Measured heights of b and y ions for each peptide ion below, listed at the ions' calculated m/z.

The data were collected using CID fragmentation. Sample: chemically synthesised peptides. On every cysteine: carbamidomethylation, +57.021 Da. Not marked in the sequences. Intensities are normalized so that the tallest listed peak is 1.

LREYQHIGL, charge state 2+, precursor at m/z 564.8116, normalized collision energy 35
414.212/1.00 b6²⁺;
470.754/0.70 b7²⁺;
827.416/0.48 b6;
499.264/0.47 b8²⁺;
690.357/0.21 b5;
508.270/0.16 y8²⁺;
439.266/0.07 y4;
302.207/0.05 y3;
399.235/0.02 b3;
189.123/0.01 y2;
859.431/0.01 y7

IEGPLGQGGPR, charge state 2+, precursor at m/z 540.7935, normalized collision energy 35
419.730/1.00 y9²⁺;
838.453/0.63 y9;
571.295/0.27 y6;
484.251/0.25 y10²⁺;
243.134/0.16 b2;
386.215/0.13 y4;
391.219/0.11 y8²⁺;
510.292/0.11 b5;
514.273/0.11 y5;
781.432/0.11 y8;
300.155/0.06 b3;
329.193/0.05 y3;
684.379/0.05 y7;
695.372/0.05 b7;
752.394/0.05 b8;
397.208/0.04 b4;
567.314/0.04 b6;
272.172/0.03 y2;
342.693/0.02 y7²⁺;
967.496/0.02 y10;
175.119/0.01 y1;
286.151/0.01 y6²⁺;
809.415/0.01 b9

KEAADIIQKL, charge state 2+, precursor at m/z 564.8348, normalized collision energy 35
869.473/1.00 b8;
741.414/0.58 b7;
1000.567/0.56 y9;
871.525/0.38 y8;
614.424/0.33 y5;
515.246/0.32 b5;
628.330/0.29 b6;
260.197/0.28 y2;
371.211/0.19 b7²⁺;
501.340/0.17 y4;
499.287/0.13 b9²⁺;
729.451/0.12 y6;
388.255/0.11 y3;
800.488/0.10 y7;
258.145/0.07 b2;
400.219/0.07 b4;
997.568/0.07 b9;
329.182/0.05 b3;
435.240/0.02 b8²⁺